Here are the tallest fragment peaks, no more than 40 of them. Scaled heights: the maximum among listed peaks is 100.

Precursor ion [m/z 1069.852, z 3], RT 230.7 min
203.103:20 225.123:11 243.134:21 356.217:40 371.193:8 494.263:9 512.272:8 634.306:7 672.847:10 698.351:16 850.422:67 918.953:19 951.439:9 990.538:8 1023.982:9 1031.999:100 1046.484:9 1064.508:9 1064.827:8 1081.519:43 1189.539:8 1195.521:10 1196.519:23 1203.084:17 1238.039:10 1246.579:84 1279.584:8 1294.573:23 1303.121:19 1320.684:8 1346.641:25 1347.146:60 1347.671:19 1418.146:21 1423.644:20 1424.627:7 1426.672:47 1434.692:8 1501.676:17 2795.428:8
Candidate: [+42.0106]-SLIC[+57.0215]SISNEVPEHPC[+57.0215]VSPVSNHVYERR, 90%
Mods: acetylation on the N-terminus, carbamidomethylation on C4 and carbamidomethylation on C15
Matched intensity: 71%
Bonds covered: 10 of 26
Protein: Pre-mRNA-processing factor 19 (PRPF19, Q9UMS4)
Species: Homo sapiens
Measured neutral mass: 3206.534 Da
Fragment ions:
850.422	y14(2+)
918.953	y15(2+)
1031.999	y17(2+)
1081.519	y18(2+)
1203.084	y20(2+)
1246.579	y21(2+)
1303.121	y22(2+)
1346.641	y23(2+)
1426.672	y24(2+)
951.439	y24(3+)
243.134	b2
356.217	b3
1046.484	b9
1418.146	y24-17(2+)
225.123	b2-18
698.351	b6-18
371.193	int. SPVS
1347.146	y23(2+) isotope

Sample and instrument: Taxon: Homo sapiens. Experimental condition: material: cell lysate tryptic digest; method: 1D RP UHPLC-MS/MS, 480 min gradient. Proteolysis was carried out with trypsin. Dissociation method: HCD.